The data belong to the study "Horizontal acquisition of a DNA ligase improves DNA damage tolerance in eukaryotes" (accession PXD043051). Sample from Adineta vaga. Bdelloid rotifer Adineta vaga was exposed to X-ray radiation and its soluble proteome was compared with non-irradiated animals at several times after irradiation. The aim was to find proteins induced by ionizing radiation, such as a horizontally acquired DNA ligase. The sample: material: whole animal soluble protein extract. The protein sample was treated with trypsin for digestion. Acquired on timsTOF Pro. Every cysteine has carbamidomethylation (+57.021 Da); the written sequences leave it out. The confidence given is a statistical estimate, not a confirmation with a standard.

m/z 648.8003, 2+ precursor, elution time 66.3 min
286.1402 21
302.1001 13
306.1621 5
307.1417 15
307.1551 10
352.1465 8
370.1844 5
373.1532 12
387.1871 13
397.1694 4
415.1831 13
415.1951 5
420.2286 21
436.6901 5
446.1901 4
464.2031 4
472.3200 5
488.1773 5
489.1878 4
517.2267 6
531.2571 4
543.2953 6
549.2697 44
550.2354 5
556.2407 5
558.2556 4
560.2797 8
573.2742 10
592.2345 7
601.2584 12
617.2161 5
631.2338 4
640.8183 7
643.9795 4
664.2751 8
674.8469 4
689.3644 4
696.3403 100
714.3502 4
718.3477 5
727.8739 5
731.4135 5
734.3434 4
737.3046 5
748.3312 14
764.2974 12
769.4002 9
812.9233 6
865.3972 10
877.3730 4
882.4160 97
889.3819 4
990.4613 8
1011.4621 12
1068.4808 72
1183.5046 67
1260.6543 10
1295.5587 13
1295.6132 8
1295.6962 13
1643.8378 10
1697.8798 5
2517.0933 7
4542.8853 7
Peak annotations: 307.1417 = y2 | 420.2286 = y3 | 549.2697 = y4 | 696.3403 = y5 | 882.4160 = y6 | 1011.4621 = y7 | 1068.4808 = y8 | 1183.5046 = y9 | 286.1402 = b3 | 415.1831 = b4 | 601.2584 = b5 | 748.3312 = b6 | 877.3730 = b7 | 990.4613 = b8 | 531.2571 = y4-H2O | 865.3972 = y6-NH3 | 397.1694 = b4-H2O | 387.1871 = a4 | 302.1001 = internal DGE | 373.1532 = internal GEW | 488.1773 = internal DGEW | 550.2354 = internal FELC
Assignment: LDGEWFELCK
Chance of being right: 99%
Molecular formula: C59H85N13O18S
Calculated monoisotopic mass: 1295.5856 Da
Precursor mass error: +0.3 ppm
Share of listed intensity explained: 68%
Bonds covered: 8 of 9
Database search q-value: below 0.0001
Observed mass: 1295.586 Da